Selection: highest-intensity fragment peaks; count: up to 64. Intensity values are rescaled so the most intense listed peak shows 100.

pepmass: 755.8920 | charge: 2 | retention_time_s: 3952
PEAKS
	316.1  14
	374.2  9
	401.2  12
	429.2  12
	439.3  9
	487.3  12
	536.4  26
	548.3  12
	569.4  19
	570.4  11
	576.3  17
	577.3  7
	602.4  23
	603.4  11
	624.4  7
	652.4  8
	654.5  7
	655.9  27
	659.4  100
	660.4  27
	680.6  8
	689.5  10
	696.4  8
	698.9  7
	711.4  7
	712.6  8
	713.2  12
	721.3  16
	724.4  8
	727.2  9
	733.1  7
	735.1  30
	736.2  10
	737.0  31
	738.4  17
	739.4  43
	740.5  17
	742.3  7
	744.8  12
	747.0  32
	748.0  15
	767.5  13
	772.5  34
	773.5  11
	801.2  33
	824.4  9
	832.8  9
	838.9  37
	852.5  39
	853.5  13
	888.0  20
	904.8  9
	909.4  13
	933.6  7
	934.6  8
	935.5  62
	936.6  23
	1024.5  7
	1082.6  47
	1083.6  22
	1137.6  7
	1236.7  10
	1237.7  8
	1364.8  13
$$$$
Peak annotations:
m/z 374.2: y3 +VQK
m/z 487.3: y4 +L
m/z 602.4: y5 +D
m/z 659.4: y6 +G
m/z 772.5: y7 +I
m/z 935.5: y8 +Y
m/z 1082.6: y9 +F
m/z 655.9: y11^2 +DI
m/z 316.1: b3 +AED
m/z 429.2: b4 +I
m/z 576.3: b5 +F
m/z 739.4: b6 +Y
m/z 852.5: b7 +I
m/z 909.4: b8 +G
m/z 1024.5: b9 +D
m/z 1137.6: b10 +L
m/z 1236.7: b11 +V
m/z 1364.8: b12 +Q
m/z 721.3: b6-18
m/z 401.2: a4
m/z 548.3: a5
m/z 824.4: a7
m/z 747.0: parent-18^2
m/z 577.3: b5 iso1
m/z 603.4: y5 iso1
m/z 660.4: y6 iso1
m/z 740.5: b6 iso1
m/z 773.5: y7 iso1
m/z 853.5: b7 iso1
m/z 936.6: y8 iso1
m/z 1083.6: y9 iso1
m/z 1237.7: b11 iso1
Top hit: AEDIFYIGDLVQK (90%)
Mods: none
Elemental formula: C70H107N15O22
Calculated monoisotopic mass: 1509.7715 Da
Precursor error: -1.4 ppm
Bonds covered: 11 of 12
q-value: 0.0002
Organism: Acidithiobacillus caldus
Measured neutral mass: 1509.769 Da
Order not fixed by the main ion series: A1-E2

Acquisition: Taxonomy: Acidithiobacillus caldus. enzyme=trypsin. Acquisition details: instrument LTQ Orbitrap Elite, fragmentation CID. Fragment tolerance: 0.5 m/z.